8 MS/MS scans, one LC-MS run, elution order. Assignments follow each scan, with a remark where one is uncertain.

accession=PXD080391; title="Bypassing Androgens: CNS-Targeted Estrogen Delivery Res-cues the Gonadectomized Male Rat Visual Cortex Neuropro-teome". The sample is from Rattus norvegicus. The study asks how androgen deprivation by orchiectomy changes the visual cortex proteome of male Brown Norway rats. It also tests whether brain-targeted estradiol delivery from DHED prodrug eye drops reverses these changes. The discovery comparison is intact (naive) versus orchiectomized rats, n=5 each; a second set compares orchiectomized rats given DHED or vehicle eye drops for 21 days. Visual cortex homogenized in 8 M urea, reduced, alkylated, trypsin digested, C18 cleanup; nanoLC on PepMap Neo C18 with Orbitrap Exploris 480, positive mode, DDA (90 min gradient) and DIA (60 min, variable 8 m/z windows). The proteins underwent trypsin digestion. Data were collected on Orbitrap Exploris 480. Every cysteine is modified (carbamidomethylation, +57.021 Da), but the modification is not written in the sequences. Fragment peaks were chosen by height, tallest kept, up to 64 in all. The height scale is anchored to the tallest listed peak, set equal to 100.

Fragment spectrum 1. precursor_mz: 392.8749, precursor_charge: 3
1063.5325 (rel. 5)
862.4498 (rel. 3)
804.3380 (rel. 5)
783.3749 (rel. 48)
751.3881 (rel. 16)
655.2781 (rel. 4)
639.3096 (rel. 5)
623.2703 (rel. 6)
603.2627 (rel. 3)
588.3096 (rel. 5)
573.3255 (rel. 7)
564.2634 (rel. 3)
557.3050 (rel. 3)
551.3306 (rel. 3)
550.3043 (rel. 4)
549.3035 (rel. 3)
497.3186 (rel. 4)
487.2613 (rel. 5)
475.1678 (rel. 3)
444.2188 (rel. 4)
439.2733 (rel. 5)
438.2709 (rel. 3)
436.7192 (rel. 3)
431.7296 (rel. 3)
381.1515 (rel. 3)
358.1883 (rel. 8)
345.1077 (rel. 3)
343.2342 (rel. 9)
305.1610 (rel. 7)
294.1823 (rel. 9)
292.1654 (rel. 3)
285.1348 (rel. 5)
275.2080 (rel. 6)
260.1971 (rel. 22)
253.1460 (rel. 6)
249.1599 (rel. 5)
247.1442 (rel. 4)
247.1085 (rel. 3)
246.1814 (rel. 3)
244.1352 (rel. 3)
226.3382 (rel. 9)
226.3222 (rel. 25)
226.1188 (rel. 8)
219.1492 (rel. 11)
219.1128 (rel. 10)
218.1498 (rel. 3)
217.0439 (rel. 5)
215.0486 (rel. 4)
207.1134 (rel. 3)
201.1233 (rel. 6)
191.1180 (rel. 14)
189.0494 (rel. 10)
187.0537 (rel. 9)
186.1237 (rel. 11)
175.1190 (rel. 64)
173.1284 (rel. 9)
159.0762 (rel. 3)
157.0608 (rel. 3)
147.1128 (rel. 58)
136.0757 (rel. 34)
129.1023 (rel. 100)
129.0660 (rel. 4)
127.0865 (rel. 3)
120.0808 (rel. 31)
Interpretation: LSNKTEEDIK
Posterior probability: 0.98
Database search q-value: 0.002
Assigned peaks: 129.1023 = y1-H2O | 147.1128 = y1 | 173.1284 = a2 | 201.1233 = b2 | 260.1971 = y2 | 431.7296 = y7 2+ | 862.4498 = y7 | 1063.5325 = y9

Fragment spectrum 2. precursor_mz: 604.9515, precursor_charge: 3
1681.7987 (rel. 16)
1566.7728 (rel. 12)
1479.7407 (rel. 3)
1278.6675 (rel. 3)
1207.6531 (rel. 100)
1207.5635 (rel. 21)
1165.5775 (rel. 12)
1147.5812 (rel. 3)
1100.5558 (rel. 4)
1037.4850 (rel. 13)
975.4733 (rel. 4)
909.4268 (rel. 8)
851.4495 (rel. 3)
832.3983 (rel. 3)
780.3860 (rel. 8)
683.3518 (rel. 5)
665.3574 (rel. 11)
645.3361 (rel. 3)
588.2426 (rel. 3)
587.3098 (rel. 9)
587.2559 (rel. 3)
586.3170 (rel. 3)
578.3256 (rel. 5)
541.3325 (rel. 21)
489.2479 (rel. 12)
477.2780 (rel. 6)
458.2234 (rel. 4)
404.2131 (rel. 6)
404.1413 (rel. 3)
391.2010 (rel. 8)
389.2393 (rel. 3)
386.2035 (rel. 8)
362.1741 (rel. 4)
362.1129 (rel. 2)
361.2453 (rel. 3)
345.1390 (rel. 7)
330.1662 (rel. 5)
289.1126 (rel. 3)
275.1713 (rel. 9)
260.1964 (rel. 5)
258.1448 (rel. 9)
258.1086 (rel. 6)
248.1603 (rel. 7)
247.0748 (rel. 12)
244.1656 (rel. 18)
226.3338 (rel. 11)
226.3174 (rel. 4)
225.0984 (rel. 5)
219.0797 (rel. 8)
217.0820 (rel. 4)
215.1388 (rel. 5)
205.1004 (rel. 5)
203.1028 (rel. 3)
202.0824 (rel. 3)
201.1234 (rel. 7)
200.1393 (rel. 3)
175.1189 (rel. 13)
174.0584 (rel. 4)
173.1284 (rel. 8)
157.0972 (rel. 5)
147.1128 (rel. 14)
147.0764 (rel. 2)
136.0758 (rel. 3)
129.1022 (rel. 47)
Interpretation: MDSNSLKQEDSTSSRK
Posterior probability: 0.99
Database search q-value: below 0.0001
Assigned peaks: 129.1022 = y1-H2O | 147.1128 = y1 | 219.0797 = a2 | 247.0748 = b2 | 289.1126 = internal SNS | 386.2035 = internal KQE | 404.1413 = internal DSNS | 477.2780 = y4 | 578.3256 = y5 | 665.3574 = y6 | 683.3518 = y12 2+ | 780.3860 = y7 | 832.3983 = y15-H2O 2+ | 909.4268 = y8 | 1037.4850 = y9 | 1165.5775 = y10 | 1278.6675 = y11 | 1479.7407 = y13 | 1566.7728 = y14 | 1681.7987 = y15

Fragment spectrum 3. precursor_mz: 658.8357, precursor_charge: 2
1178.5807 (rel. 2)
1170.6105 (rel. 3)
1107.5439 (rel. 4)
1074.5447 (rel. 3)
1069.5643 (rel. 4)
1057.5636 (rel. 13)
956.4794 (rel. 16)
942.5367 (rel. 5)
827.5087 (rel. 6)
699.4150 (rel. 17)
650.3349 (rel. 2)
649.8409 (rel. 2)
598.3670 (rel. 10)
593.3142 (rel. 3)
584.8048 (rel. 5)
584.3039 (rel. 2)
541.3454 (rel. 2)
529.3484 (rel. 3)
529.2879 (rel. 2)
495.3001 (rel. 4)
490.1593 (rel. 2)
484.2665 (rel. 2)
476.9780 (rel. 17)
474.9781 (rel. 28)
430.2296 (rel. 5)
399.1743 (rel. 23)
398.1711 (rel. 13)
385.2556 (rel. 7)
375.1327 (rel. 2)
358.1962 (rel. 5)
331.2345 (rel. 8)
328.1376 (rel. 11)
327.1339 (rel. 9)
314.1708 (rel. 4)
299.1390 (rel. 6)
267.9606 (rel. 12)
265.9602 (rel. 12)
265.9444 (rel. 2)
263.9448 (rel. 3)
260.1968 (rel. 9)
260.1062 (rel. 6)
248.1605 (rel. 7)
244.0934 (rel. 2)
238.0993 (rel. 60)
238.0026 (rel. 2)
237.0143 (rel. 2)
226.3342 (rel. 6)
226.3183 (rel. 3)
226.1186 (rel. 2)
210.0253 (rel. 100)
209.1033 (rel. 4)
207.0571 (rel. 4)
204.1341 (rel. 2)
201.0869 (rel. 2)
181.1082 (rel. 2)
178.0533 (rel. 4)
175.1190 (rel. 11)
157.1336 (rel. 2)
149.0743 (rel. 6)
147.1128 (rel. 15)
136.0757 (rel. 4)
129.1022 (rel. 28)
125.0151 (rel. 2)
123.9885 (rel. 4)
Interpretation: MQDDKTGGVPIR
Posterior probability: 0.99
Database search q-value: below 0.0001
Assigned peaks: 175.1190 = y1 | 260.1062 = b2 | 375.1327 = b3 | 385.2556 = y3 | 490.1593 = b4 | 529.2879 = y10 2+ | 541.3454 = y5 | 584.3039 = y11-H2O 2+ | 584.8048 = y11-NH3 2+ | 593.3142 = y11 2+ | 598.3670 = y6 | 699.4150 = y7 | 827.5087 = y8 | 942.5367 = y9 | 1057.5636 = y10

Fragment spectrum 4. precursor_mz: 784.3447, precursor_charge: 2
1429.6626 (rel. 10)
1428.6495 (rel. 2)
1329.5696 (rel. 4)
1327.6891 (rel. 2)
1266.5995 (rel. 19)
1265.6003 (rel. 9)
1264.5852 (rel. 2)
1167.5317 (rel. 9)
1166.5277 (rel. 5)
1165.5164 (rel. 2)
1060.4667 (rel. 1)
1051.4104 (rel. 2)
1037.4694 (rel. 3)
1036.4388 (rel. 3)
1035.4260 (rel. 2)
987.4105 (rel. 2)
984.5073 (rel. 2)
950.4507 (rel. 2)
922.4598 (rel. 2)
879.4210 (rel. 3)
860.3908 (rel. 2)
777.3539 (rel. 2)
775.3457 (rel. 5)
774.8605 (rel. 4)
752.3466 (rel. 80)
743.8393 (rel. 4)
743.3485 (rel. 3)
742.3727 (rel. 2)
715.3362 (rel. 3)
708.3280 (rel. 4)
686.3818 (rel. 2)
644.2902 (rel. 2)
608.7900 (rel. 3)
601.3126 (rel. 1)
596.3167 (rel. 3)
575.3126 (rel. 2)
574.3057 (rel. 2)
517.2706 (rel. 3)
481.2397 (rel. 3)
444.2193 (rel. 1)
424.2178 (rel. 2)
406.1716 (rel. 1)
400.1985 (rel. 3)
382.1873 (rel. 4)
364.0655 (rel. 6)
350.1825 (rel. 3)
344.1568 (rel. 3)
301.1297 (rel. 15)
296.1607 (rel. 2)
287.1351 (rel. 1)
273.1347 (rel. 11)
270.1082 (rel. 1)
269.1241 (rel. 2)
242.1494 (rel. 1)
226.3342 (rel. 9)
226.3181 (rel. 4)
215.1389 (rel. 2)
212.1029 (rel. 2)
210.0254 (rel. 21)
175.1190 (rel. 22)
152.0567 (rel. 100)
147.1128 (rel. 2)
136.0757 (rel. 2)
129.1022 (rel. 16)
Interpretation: ASERAEM[Oxidation]MELNDR
Posterior probability: 0.50
Runners-up: ASERAEMM[Oxidation]ELNDR [0.35]
Localization is not certain.
Assigned peaks for the leading candidate: 175.1190 = y1 | 270.1082 = b3-H2O | 444.2193 = b4 | 517.2706 = y4 | 644.2902 = b6 | 752.3466 = parent-CH4SO 2+ | 775.3457 = parent-H2O 2+ | 777.3539 = y6 | 860.3908 = y7-CH4SO | 987.4105 = b9-CH4SO | 1035.4260 = y8-H2O | 1051.4104 = b9 | 1329.5696 = b12-CH4SO
Probably co-isolated: HYVESASAQSGCLR, charge 2, m/z 782.86; its peaks: 301.1297 = b2 | 400.1985 = b3 | 1060.4667 = b10 | 1165.5164 = y11 | 1264.5852 = y12

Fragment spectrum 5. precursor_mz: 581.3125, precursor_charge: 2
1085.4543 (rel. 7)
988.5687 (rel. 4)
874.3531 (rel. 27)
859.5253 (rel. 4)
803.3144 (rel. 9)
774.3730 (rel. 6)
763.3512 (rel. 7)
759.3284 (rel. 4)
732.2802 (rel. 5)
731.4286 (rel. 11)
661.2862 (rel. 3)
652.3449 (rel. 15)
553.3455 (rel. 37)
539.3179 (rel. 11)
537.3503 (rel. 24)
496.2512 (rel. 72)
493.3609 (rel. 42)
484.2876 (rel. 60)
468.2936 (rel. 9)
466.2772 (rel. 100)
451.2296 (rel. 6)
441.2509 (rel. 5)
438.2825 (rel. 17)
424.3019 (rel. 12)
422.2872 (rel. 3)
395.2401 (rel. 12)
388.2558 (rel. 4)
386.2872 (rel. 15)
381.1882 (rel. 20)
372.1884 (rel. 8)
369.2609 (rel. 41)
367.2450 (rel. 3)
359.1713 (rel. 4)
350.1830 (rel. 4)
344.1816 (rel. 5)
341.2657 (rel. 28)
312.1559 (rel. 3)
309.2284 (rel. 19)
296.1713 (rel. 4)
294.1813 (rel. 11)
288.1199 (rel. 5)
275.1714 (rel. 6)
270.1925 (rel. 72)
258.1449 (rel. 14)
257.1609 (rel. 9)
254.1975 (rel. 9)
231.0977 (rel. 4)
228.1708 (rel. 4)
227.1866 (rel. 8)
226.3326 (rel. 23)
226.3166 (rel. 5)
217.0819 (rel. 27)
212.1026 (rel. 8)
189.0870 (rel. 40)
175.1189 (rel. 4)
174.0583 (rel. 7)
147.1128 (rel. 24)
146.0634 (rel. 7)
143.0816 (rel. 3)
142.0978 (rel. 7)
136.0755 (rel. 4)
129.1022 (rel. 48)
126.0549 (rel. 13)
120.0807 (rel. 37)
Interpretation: [Acetyl]-MEKTELIQK
Posterior probability: 0.90
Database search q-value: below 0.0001
Assigned peaks: 129.1022 = y1-H2O | 146.0634 = a1 | 147.1128 = y1 | 174.0583 = b1 | 257.1609 = y2-H2O | 258.1449 = y2-NH3 | 275.1714 = y2 | 388.2558 = y3 | 661.2862 = b5 | 731.4286 = y6 | 774.3730 = b6 | 859.5253 = y7 | 988.5687 = y8

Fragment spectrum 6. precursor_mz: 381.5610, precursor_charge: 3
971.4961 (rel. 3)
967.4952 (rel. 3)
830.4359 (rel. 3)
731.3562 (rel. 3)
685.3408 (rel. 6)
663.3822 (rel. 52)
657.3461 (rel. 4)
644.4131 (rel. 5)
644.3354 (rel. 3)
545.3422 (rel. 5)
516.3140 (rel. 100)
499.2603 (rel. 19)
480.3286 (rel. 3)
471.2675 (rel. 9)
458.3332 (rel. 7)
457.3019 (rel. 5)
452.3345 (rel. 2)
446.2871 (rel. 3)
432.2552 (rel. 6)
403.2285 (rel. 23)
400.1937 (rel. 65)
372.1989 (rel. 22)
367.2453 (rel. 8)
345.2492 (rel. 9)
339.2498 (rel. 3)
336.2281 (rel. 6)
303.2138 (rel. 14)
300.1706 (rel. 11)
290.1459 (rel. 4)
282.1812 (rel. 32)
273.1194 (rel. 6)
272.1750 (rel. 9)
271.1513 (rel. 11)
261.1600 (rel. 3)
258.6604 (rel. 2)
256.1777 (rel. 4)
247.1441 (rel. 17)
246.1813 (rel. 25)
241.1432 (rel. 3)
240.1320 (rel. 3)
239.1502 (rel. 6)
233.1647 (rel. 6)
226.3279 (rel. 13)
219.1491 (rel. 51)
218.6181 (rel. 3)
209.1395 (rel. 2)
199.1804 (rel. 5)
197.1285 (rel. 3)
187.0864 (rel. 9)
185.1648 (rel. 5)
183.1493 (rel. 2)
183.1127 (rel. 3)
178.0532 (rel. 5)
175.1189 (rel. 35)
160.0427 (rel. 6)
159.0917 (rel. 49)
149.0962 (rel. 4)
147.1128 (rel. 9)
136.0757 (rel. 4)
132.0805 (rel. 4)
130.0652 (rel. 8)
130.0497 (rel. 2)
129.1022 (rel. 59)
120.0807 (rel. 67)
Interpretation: RNEVWLVKV
Posterior probability: 0.99
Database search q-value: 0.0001
Assigned peaks: 159.0917 = immonium W | 246.1813 = y2 | 271.1513 = b2 | 345.2492 = y3 | 372.1989 = a3 | 400.1937 = b3 | 458.3332 = y4 | 471.2675 = a4 | 499.2603 = b4 | 644.4131 = y5 | 657.3461 = a5 | 685.3408 = b5

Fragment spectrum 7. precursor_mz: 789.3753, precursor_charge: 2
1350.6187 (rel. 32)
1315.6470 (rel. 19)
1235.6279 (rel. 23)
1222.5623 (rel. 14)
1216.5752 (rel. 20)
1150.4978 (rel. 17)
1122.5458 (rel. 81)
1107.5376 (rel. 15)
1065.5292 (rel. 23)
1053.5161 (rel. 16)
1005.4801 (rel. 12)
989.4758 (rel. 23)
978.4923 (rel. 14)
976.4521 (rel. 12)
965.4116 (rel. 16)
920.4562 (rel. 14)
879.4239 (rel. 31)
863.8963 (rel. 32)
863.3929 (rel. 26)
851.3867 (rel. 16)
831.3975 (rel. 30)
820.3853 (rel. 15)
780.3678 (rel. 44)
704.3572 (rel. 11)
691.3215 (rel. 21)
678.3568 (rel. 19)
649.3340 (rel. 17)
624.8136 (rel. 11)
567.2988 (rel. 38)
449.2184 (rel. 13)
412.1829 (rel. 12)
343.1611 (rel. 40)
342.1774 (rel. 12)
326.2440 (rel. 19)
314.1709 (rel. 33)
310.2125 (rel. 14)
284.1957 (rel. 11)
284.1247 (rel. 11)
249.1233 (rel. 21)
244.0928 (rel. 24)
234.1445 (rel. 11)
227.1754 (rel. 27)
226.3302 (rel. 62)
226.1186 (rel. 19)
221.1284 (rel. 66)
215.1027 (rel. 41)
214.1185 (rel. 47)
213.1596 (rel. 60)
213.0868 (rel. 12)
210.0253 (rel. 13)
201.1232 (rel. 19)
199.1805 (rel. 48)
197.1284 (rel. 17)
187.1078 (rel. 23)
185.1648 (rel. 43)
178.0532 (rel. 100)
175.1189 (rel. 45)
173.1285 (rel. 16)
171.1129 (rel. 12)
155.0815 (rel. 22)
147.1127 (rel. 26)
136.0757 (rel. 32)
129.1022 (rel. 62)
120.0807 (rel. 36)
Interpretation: EAEDNIREMLMAR
Posterior probability: 0.90
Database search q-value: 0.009
Assigned peaks: 175.1189 = y1 | 567.2988 = y9 2+ | 624.8136 = y10 2+ | 780.3678 = parent-H2O 2+
Probably co-isolated: TFYDPGEQIVYSCKPGYVSR, charge 3, m/z 789.38; its peaks: 249.1233 = b2 | 678.3568 = y6 | 1053.5161 = y9 | 1216.5752 = y10 | 1315.6470 = y11

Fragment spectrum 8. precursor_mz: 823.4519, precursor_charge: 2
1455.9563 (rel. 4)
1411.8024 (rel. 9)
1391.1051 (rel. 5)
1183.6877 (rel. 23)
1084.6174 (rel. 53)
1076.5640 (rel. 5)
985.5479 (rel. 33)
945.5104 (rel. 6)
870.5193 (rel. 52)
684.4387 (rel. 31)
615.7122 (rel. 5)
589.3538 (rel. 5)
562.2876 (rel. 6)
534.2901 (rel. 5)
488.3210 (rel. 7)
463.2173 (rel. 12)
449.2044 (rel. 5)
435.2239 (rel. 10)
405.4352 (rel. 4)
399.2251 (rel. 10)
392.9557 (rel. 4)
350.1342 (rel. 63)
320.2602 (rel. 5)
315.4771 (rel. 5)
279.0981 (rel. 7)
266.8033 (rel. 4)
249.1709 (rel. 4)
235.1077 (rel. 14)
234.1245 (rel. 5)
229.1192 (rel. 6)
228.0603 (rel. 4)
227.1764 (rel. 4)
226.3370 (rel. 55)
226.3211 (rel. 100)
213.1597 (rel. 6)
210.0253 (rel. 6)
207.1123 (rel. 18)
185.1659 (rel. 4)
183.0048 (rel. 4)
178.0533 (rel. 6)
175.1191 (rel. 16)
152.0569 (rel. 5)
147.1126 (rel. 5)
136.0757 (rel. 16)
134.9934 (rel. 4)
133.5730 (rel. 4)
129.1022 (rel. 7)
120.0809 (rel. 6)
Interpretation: AYDLVVDWPVTLVR
Posterior probability: 0.99
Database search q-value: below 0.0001
Assigned peaks: 136.0757 = immonium Y | 175.1191 = y1 | 185.1659 = internal LV-CO | 207.1123 = a2 | 213.1597 = internal LV | 229.1192 = internal DL | 235.1077 = b2 | 279.0981 = internal YD | 350.1342 = b3 | 435.2239 = a4 | 463.2173 = b4 | 488.3210 = y4 | 534.2901 = a5 | 562.2876 = b5 | 684.4387 = y6 | 870.5193 = y7 | 985.5479 = y8 | 1084.6174 = y9 | 1183.6877 = y10 | 1411.8024 = y12